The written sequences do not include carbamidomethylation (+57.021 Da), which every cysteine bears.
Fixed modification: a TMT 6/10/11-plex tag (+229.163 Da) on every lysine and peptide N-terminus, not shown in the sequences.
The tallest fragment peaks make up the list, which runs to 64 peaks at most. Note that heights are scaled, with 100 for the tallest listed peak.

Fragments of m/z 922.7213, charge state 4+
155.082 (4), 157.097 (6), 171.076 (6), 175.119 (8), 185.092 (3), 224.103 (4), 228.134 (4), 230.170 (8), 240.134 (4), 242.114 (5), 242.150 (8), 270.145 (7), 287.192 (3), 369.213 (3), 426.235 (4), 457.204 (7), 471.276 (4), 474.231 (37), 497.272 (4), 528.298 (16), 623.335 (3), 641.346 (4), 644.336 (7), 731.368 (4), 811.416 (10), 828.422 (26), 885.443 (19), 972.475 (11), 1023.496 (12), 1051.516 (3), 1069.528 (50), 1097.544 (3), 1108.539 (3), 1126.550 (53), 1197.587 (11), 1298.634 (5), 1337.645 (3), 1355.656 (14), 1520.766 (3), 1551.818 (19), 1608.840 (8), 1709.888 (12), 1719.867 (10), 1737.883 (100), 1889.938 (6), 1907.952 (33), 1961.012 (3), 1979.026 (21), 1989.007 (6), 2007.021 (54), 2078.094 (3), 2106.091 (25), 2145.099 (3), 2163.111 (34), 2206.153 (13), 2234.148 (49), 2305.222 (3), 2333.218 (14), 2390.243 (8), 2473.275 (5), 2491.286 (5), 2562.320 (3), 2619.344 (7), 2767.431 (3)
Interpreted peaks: 155.082 (int(GP)), 157.097 (int(GV)), 171.076 (int(GP(ox))), 175.119 (y1), 185.092 (int(PS)), 224.103 (int(PSG-H2O)), 228.134 (int(VGA)), 230.170 (intact tag), 242.114 (int(PSG)), 270.145 (int(P(ox)GV)), 287.192 (b1), 369.213 (int(P(ox)GVV)), 426.235 (int(P(ox)GVVG)), 457.204 (y4-NH3), 471.276 (b3), 474.231 (y4), 497.272 (int(P(ox)GVVGA)), 528.298 (b4), 623.335 (b5-H2O), 641.346 (b5), 644.336 (y6), 731.368 (y7), 811.416 (b7), 828.422 (y8), 885.443 (y9), 972.475 (y10), 1023.496 (b9), 1051.516 (y11-H2O), 1069.528 (y11), 1108.539 (y12-H2O), 1126.550 (y12), 1197.587 (y13), 1298.634 (y14), 1337.645 (y15-H2O), 1355.656 (y15), 1551.818 (b12), 1608.840 (b13), 1709.888 (a14), 1719.867 (b14-H2O), 1737.883 (b14), 1889.938 (b16-H2O), 1907.952 (b16), 1979.026 (a17), 1989.007 (b17-H2O), 2007.021 (b17), 2078.094 (a18), 2106.091 (b18), 2145.099 (b19-H2O), 2163.111 (b19), 2206.153 (a20), 2234.148 (b20), 2305.222 (a21), 2333.218 (b21), 2390.243 (b22), 2473.275 (b23-H2O), 2491.286 (b23), 2562.320 (b24), 2619.344 (b25)
Candidate: GPSGP(ox)P(ox)GPDGNKGEP(ox)GVVGAVGTAGPSGPSGLP(ox)GER (fair)

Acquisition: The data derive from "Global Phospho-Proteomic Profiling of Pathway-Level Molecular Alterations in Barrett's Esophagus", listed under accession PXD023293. This one is from Homo sapiens. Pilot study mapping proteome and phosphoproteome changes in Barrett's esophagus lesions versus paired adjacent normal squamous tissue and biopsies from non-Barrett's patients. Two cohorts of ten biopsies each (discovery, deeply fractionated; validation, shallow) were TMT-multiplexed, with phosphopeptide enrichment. The digesting enzyme was trypsin. Instrument for these spectra: Q Exactive HF-X. Processing: isotope clusters collapsed and converted to charge 1; other peaks left as measured.